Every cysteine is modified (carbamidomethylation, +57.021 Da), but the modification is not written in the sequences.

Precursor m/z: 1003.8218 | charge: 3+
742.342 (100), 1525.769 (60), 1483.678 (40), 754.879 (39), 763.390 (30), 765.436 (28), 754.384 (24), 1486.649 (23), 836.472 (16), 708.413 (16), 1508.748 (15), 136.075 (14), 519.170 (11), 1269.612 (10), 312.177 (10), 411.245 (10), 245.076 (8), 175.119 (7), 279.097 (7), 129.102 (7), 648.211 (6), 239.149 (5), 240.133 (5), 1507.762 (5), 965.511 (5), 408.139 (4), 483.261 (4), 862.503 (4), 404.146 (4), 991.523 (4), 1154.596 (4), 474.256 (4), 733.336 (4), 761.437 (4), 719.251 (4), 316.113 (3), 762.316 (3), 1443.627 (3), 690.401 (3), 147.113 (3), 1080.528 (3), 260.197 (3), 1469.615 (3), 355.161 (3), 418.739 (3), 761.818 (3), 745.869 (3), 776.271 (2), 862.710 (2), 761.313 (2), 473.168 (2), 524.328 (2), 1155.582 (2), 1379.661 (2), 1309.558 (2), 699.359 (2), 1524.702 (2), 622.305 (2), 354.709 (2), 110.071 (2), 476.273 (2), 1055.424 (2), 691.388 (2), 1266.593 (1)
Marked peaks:
| m/z | ion |
|---|---|
| 175.119 | y1 +R |
| 312.177 | y2 +H |
| 411.245 | y3 +V |
| 524.328 | y4 +I |
| 708.413 | y6 +PS |
| 354.709 | y6 2+ |
| 765.436 | y7 +G |
| 836.472 | y8 +A |
| 418.739 | y8 2+ |
| 965.511 | y9 +E |
| 483.261 | y9 2+ |
| 1080.528 | y10 +D |
| 622.305 | y11 2+ +Y |
| 1508.748 | b13 |
| 754.879 | b13 2+ |
| 690.401 | y6-H2O |
| 691.388 | y6-NH3 |
| 474.256 | y9-H2O 2+ |
| 1483.678 | y13-NH3 |
| 742.342 | y13-NH3 2+ |
| 1266.593 | y21-NH3 2+ |
| 745.869 | b13-H2O 2+ |
| 245.076 | int(DE) |
| 279.097 | int(YD) |
| 316.113 | int(DEA) |
| 355.161 | int(EAGP) |
| 408.139 | int(EYD) |
| 110.071 | immonium H |
| 136.075 | immonium Y |
Peptide: ASLSTFQQMWISKQEYDEAGPSIVHR selected as M+1
P(correct): 55%
Alternatives: ASLSTFQQMWISKQ[Deamidated]EYDEAGPSIVHR 15%; ASLSTFQ[Deamidated]QMWISKQEYDEAGPSIVHR 10%; ASLSTFQQ[Deamidated]MWISKQEYDEAGPSIVHR 10%
Observed mass: 3008.444 Da (M+1 peak)

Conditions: Derived from Homo sapiens. Conditions of this sample: fraction: 06. Fragmentation was carried out by HCD.